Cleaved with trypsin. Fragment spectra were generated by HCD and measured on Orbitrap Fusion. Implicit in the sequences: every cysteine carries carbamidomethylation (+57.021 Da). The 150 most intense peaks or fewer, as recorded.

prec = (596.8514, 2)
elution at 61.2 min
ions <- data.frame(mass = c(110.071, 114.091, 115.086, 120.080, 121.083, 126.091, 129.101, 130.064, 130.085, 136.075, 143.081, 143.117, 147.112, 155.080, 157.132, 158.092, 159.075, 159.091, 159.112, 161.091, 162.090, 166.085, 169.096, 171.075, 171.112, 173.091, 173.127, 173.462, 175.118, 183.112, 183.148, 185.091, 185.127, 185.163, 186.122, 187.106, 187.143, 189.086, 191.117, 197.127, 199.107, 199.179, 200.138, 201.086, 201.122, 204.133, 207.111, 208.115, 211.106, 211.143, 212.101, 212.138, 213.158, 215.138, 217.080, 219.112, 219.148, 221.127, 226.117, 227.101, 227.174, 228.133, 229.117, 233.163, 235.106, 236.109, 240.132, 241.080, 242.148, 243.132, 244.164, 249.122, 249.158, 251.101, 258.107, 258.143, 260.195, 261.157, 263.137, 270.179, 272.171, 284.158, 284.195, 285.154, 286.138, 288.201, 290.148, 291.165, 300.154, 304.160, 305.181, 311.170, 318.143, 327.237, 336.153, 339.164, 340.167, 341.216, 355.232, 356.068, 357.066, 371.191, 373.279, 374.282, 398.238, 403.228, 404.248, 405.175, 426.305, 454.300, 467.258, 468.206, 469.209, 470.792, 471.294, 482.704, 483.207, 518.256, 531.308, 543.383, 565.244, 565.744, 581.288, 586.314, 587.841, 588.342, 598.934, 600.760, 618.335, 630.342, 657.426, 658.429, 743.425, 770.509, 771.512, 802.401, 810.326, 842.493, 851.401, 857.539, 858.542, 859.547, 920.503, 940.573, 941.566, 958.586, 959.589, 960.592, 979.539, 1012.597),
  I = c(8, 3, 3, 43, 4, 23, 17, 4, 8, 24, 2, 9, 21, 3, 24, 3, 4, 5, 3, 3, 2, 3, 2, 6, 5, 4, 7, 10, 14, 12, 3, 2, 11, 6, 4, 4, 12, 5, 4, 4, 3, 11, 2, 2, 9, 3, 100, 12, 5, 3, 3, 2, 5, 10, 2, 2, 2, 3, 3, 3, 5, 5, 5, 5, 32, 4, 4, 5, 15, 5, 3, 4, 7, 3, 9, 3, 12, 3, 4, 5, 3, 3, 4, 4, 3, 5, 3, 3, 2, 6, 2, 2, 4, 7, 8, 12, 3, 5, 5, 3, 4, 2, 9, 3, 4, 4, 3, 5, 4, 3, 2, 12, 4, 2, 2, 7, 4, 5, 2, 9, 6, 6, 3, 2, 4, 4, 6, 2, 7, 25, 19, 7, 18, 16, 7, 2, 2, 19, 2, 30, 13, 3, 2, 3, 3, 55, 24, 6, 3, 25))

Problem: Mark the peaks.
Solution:
120.080,Imm-F
121.083,Imm-F 13C
129.101,y1-H2O
130.085,y1-NH3
147.112,y1
207.111,a2
208.115,a2 13C
235.106,b2
236.109,b2 13C
260.195,y2
284.195,int GLL
285.154,int LNG
318.143,b3-H2O
336.153,b3
373.279,y3
374.282,y3 13C
398.238,int LNGL
405.175,b4-H2O
470.792,y9-H2O^2+
471.294,y9-H2O^2+ 13C
518.256,b5-H2O
543.383,y5
587.841,prec-H2O^2+
588.342,prec-H2O^2+ 13C
657.426,y6
658.429,y6 13C
770.509,y7
771.512,y7 13C
802.401,b8-H2O
857.539,y8
858.542,y8 13C
859.547,y8 13C2
940.573,y9-H2O
958.586,y9
959.589,y9 13C
960.592,y9 13C2

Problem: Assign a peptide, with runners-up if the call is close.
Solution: SFTSLNGLLLK, 99%

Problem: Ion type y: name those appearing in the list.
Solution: y1, y2, y3, y5, y6, y7, y8 and y9.

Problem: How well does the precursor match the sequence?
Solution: The error is +1.6 ppm, given a calculated m/z of 596.8504.

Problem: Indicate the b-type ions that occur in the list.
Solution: b2 and b3.

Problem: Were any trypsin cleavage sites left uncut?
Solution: No missed cleavages.